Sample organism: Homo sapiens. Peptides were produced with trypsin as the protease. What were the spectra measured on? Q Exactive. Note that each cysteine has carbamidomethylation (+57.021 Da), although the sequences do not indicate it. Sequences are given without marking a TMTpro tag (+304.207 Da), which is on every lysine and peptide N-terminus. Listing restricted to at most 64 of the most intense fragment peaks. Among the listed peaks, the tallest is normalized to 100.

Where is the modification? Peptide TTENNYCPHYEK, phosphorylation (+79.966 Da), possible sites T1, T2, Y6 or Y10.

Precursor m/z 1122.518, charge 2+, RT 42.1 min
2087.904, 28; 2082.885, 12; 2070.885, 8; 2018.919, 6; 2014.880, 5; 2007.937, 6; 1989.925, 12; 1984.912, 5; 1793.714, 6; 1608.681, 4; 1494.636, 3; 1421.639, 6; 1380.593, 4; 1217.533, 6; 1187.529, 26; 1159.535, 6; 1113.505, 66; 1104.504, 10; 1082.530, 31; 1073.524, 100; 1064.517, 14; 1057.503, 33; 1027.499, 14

Y10, not Y6, is consistent with b6+ at 1027.499, y5+ at 1057.503 and b7+ at 1187.529. A fit to b6+ at 1027.499, y5+ at 1057.503 and b7+ at 1187.529 is obtained with Y10 and not with T2. The assignment to Y10 agrees with b6+ at 1027.499, y5+ at 1057.503 and b7+ at 1187.529, while the assignment to T1 does not. The modification lies on Y10, hence TTENNYCPHY[+79.9663]EK.

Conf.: confident
Matched peaks: [(1027.50, "b6+"), (1057.50, "y5+"), (1073.52, "precursor-H3PO4++"), (1113.51, "precursor-H2O++"), (1159.54, "a7+"), (1187.53, "b7+"), (1217.53, "y6+"), (1380.59, "y7+"), (1421.64, "b9+"), (1494.64, "y8+"), (1608.68, "y9+"), (1793.71, "b11+")]